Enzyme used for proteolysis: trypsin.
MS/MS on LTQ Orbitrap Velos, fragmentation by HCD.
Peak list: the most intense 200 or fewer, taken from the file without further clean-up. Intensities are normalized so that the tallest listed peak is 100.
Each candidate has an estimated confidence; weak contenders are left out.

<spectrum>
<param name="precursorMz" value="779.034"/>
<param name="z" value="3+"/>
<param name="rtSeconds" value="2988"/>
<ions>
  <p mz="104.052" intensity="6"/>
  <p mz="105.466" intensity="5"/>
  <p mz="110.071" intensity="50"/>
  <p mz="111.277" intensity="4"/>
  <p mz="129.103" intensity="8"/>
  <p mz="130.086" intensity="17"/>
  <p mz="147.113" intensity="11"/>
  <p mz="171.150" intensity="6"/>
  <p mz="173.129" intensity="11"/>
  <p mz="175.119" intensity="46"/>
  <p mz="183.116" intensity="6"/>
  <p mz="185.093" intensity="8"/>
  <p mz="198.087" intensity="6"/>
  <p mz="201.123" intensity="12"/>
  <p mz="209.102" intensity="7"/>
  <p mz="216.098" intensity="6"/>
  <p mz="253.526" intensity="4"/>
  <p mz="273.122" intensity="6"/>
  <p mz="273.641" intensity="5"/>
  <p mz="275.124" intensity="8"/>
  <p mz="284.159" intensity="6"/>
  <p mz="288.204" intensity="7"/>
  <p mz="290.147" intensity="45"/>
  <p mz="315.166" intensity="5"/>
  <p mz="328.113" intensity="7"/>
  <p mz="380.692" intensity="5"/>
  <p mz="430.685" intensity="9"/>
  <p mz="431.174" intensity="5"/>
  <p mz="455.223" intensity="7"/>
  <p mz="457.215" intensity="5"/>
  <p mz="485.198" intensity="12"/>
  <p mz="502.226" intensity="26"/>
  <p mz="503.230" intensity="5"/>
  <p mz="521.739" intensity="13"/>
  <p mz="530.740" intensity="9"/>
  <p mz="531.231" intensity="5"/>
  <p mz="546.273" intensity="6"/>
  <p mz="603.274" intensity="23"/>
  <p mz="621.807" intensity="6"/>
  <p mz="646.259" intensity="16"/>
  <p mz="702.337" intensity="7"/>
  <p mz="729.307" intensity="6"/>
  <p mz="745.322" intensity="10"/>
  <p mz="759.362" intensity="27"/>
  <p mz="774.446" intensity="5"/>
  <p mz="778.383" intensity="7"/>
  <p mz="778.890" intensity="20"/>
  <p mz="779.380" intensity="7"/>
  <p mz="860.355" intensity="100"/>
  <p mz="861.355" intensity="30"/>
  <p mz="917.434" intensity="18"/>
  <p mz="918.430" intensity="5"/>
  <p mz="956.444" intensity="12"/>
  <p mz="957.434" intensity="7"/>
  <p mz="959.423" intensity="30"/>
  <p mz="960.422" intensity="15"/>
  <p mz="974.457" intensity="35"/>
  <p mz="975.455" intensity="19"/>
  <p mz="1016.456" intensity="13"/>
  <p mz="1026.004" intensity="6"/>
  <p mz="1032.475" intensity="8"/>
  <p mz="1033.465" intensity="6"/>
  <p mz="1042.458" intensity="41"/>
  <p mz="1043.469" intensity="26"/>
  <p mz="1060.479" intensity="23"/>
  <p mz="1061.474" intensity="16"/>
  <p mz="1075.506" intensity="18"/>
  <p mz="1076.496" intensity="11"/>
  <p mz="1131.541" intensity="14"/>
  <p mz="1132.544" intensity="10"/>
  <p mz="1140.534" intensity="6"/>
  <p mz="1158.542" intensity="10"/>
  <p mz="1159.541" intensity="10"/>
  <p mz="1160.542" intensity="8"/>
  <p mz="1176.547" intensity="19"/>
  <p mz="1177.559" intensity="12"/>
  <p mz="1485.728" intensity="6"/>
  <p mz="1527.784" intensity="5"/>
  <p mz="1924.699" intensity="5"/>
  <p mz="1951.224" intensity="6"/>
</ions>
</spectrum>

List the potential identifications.
MADRGDVDVTVTTGGTGVTPDDR
Confidence: very strong, 99%

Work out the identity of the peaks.
imm M 104.052
VT-CO internal 173.129
y1+ 175.119
TGG-H2O internal 198.087
VT internal 201.123
TGG internal 216.098
y2-NH3+ 273.122
y2+ 290.147
GTGV internal 315.166
PDD internal 328.113
b8++ 430.685
y4-NH3+ 485.198
y4+ 502.226
y4+ iso1 503.230
b10-H2O++ 521.739
b10++ 530.740
b5+ 531.231
y5+ 603.274
b6+ 646.259
y6+ 702.337
b7+ 745.322
y7+ 759.362
b8+ 860.355
b8+ iso1 861.355
y9+ 917.434
y9+ iso1 918.430
y10-H2O+ 956.444
y10-NH3+ 957.434
b9+ 959.423
b9+ iso1 960.422
y10+ 974.457
y10+ iso1 975.455
a10+ 1032.475
b10-H2O+ 1042.458
b10-H2O+ iso1 1043.469
b10+ 1060.479
b10+ iso1 1061.474
y11+ 1075.506
a11+ 1131.541
a11+ iso1 1132.544
y12-H2O+ 1158.542
b11+ 1159.541
b11+ iso1 1160.542
y12+ 1176.547
y12+ iso1 1177.559

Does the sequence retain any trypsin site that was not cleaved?
The missed-cleavage count is 1, with no cut after R4.

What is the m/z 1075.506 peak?
The identity of the m/z 1075.506 peak is y11+: the last 11 residues (TGGTGVTPDDR), charge 1+.